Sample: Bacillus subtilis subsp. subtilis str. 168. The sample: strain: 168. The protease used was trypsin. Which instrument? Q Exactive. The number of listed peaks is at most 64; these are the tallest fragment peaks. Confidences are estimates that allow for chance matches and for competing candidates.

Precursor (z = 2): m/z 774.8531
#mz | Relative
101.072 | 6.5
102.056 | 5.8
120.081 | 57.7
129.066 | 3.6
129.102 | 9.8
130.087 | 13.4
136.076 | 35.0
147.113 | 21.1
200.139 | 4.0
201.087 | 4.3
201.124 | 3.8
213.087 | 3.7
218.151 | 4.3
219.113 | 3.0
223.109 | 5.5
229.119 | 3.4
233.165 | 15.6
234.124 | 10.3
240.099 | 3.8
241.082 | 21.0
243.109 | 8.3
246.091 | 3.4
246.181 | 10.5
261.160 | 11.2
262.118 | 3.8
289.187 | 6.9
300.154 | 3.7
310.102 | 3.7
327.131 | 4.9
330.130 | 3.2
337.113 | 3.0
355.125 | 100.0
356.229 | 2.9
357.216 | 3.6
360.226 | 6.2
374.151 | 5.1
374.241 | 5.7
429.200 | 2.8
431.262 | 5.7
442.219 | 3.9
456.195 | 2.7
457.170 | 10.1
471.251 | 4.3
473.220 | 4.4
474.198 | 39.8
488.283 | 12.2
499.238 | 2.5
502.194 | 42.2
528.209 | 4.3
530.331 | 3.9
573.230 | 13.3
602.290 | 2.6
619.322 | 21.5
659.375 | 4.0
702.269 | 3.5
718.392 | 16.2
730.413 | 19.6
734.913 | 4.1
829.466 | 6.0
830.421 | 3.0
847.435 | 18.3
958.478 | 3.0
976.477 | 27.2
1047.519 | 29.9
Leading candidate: [Gln->pyro-Glu]-QENFAEEVMNQVK
ID confidence: confident
Modified residues: cyclisation to pyroglutamate on the N-terminus
Formula: C66H101N17O24S
Theoretical neutral mass: 1547.6926 Da
Precursor mass error: -0.6 ppm
Backbone bonds with an ion: 11 of 12
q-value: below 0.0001
Source protein: Elongation factor Ts (tsf, P80700)
Residues: 280-292
Taxon: Bacillus subtilis
Residues whose order the peaks leave open: Q1-E2
Assignments: 101.07 -> imm. Q, 102.06 -> imm. E, 120.08 -> imm. F, 129.10 -> y1-H2O, 130.09 -> y1-NH3, 147.11 -> y1, 201.09 -> internal AE, 201.12 -> internal EV-CO, 213.09 -> a2, 219.11 -> internal FA, 229.12 -> internal EV, 234.12 -> internal NF-CO, 241.08 -> b2, 243.11 -> internal NQ, 246.09 -> internal MN, 246.18 -> y2, 262.12 -> internal NF, 327.13 -> a3, 330.13 -> internal AEE, 337.11 -> b3-H2O, 355.13 -> b3, 356.23 -> y3-H2O, 357.22 -> y3-NH3, 374.15 -> internal MNQ, 374.24 -> y3, 429.20 -> internal AEEV, 471.25 -> y4-NH3, 473.22 -> internal VMNQ, 474.20 -> a4, 488.28 -> y4, 502.19 -> b4, 573.23 -> b5, 619.32 -> y5, 702.27 -> b6, 718.39 -> y6, 847.44 -> y7, 976.48 -> y8, 1047.52 -> y9